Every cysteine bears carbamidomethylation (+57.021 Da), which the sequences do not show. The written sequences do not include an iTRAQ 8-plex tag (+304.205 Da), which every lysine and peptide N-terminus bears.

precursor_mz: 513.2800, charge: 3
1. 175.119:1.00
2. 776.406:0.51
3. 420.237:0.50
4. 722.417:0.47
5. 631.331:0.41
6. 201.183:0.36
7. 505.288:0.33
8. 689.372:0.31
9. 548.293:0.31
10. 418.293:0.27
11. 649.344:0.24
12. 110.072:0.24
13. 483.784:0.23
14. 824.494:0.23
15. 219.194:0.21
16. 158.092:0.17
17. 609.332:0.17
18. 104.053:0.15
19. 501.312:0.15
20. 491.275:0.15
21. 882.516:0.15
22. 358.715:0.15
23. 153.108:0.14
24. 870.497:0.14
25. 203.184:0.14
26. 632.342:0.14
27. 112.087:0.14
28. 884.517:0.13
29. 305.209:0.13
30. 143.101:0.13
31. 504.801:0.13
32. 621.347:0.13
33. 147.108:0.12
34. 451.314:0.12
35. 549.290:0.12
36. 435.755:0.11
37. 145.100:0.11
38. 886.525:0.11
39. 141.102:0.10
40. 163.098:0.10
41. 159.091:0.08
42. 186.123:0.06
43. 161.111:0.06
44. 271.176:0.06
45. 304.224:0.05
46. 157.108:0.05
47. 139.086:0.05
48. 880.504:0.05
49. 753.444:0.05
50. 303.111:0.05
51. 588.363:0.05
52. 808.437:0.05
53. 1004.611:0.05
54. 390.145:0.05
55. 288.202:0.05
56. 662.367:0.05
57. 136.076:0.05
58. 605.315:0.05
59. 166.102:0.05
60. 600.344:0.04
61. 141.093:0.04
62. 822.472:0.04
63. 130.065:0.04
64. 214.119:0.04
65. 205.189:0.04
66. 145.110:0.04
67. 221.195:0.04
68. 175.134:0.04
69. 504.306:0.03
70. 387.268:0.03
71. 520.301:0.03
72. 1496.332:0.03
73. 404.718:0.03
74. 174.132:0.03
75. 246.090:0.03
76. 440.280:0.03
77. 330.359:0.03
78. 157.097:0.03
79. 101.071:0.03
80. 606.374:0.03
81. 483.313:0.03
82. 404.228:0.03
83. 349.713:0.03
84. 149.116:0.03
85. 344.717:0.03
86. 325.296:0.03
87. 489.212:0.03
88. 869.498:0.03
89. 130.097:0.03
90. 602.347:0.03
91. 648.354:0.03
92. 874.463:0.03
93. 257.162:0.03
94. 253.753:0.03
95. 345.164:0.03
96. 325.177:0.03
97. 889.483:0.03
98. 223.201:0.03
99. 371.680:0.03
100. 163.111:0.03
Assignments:
y1 175.119
y7 776.406
b1 420.237
b4-H2O 631.331
y6 689.372
b3 548.293
b4 649.344
y1-NH3 158.092
imm(M) 104.053
y4 501.312
b2 491.275
y5 632.342
imm(R-NH3) 112.087
whole tag 305.209
a4 621.347
y2-NH3 271.176
y1-H2O 157.108
internal GMN 303.111
internal SGMN 390.145
y2 288.202
y3 387.268
a3 520.301
y8 889.483
Leading candidate: DAGTISGMNVLR
Chance of being right: 0.99
Modified residues: only the fixed ones
Chemical formula: C57[13C]7H112N19[15N]O21S
Calculated monoisotopic mass: 1536.8237 Da
Precursor error: -3.6 ppm
Intensity explained: 42%
Cleavages seen: 11 of 11
Neutral mass: 1536.818 Da

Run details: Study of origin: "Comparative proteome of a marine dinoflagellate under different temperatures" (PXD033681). This one is from Prorocentrum donghaiense. Sample details: material: cells; medium: K medium in filtered seawater (30 psu); itraq mix: 19, 22, 25 and 28 °C, two biological replicates each. The proteins had been digested by trypsin. Fragmentation by HCD; spectra measured on Q Exactive.